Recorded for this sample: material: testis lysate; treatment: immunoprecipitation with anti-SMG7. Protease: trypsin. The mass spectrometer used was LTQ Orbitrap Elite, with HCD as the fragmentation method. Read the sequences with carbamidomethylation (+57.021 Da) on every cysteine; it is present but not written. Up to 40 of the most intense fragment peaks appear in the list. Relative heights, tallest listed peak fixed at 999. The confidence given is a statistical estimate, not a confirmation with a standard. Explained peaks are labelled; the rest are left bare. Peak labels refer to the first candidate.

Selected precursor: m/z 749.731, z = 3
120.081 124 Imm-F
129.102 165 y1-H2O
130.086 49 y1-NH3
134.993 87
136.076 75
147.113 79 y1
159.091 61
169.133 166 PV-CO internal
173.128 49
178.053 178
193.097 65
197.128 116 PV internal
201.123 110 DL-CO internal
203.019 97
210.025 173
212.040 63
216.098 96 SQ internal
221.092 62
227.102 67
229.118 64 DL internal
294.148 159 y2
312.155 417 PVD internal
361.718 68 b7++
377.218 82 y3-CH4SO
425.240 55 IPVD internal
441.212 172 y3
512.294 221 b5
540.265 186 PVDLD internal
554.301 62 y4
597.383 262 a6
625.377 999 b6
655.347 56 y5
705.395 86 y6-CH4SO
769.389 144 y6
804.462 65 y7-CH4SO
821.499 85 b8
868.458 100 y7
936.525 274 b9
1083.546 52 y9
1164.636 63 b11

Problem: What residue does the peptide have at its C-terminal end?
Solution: The residue is lysine (K).

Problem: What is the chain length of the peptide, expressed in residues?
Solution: 20 residues.

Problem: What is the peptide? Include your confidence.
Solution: NRGIAIPVDLDSQVNTLFM(ox)K
Est. probability: 99%
Close rivals: -

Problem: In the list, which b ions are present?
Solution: b5, b6, b7, b8, b9 and b11.